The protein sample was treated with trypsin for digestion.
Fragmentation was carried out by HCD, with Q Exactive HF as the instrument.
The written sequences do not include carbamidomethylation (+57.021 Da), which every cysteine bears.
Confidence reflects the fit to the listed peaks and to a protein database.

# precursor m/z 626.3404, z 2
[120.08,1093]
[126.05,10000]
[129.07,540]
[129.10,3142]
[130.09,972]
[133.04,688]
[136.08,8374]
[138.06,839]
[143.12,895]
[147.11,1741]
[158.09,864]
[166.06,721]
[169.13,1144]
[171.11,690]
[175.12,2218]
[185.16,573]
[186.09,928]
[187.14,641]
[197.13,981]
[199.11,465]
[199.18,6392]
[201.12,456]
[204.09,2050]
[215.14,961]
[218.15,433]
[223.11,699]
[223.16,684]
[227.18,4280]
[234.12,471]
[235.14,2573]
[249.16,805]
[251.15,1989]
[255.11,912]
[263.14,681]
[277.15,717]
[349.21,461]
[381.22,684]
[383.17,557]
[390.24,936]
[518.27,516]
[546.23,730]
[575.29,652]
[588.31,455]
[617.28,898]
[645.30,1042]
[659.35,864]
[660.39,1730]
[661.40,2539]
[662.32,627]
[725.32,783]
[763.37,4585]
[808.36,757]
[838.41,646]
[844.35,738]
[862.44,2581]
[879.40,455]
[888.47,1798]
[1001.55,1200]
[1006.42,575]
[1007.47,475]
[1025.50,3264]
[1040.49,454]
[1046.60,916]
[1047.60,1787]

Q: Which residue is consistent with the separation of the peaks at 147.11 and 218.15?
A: The gap equals 71.04 and corresponds to alanine (A), which has a residue mass of 71.04.

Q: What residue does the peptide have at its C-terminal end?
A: Residue: lysine (K).

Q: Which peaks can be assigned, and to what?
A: 129.10 (y1-H2O+) | 130.09 (y1-NH3+) | 136.08 (immonium Y) | 147.11 (y1+) | 199.18 (a2+) | 201.12 (y2-NH3+) | 218.15 (y2+) | 227.18 (b2+) | 381.22 (y3+) | 383.17 (int(TSGH)) | 390.24 (b3+) | 518.27 (y4+) | 575.29 (y5+) | 645.30 (y6-NH3+) | 763.37 (y7+) | 862.44 (y8+) | 1025.50 (y9+)

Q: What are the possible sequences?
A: LLYVTSGHYAK
Assignment confidence: 0.99

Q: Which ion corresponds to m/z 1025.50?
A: The ion y9+ accounts for m/z 1025.50: the last 9 residues (YVTSGHYAK), charge 1+.

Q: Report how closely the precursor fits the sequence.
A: The deviation from the calculated m/z of 626.3402 is +0.3 ppm.

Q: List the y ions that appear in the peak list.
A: y1, y2, y3, y4, y5, y7, y8 and y9.